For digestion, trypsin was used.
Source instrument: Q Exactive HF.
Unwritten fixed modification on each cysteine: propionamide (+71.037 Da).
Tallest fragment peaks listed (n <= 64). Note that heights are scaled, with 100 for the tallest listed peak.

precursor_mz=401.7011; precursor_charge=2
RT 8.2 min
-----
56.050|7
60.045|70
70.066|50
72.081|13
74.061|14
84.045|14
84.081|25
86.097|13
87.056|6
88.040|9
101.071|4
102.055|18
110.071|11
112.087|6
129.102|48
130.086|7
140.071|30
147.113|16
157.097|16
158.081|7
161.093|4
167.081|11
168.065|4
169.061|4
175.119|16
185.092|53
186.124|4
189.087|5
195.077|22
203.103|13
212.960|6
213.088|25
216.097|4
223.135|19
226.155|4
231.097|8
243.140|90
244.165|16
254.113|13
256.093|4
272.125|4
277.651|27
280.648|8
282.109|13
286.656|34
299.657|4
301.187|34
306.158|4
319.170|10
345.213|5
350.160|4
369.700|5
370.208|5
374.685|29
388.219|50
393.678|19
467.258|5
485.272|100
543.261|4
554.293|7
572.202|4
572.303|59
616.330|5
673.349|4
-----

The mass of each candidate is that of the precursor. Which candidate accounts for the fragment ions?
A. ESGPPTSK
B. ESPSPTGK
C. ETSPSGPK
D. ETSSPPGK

C. The b and y ions that match come to 2 for A, 2 for B, 10 for C and 8 for D.

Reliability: 0.99
Ion assignments:
ion	m/z
imm(S)	60.05
imm(P)	70.07
imm(T)	74.06
imm(E-H2O)	84.05
imm(K-NH3)	84.08
a1	102.06
y1-H2O	129.10
y1-NH3	130.09
y1	147.11
int. SP-CO	157.10
int. TS-CO	161.09
int. SP-H2O	167.08
int. SP	185.09
int. TS	189.09
a2	203.10
b2-H2O	213.09
y2-H2O	226.16
b2	231.10
y5++	243.14
y2	244.17
int. SPS-H2O	254.11
int. SPS	272.13
y6-H2O++	277.65
y6++	286.66
y3	301.19
y4-H2O	370.21
y4	388.22
y5-H2O	467.26
y5	485.27
y6-H2O	554.29
y6	572.30
y7	673.35